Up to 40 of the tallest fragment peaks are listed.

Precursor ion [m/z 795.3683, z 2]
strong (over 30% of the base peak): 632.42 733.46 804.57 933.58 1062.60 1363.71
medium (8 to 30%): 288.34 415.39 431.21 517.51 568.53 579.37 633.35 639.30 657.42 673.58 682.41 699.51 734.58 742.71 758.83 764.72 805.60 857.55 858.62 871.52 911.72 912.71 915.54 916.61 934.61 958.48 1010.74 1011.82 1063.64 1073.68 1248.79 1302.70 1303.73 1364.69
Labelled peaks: y7 (804.57), y8 (933.58), y6 (733.46), y5 (632.42), y9 (1062.60), y11 (1363.71), y11-H2O^2 (673.58), y11^2 (682.41), y2 (288.34), y6 13C (734.58), y8 13C (934.61), y8-H2O (915.54), y7 13C (805.60), y10 (1248.79), y9 13C (1063.64), b7 (857.55), y4 (517.51), b5 (657.42), b11 (1302.70), y8-H2O 13C (916.61), y5 13C (633.35), b8 (958.48), y11 13C (1364.69), b7 13C (858.62), b9 (1073.68)
Top hit: LLDE(cam)EEATDNDLR (65%); or LLD(cam)EEEATDNDLR (20%); or none of these (15%)
Same sequence; the site is what is uncertain.
Measured neutral mass: 1588.722 Da

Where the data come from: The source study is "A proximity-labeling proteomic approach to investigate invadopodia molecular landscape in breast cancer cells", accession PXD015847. The biological source of the sample is Homo sapiens. Experimental condition: strain: MDA-MB-231; material: cells; extract: avidin pulldown of biotinylated proteins. Digestion of the proteins employed trypsin. The data come from LTQ Orbitrap Velos. Fragment masses are of low resolution, good to about 0.5 m/z.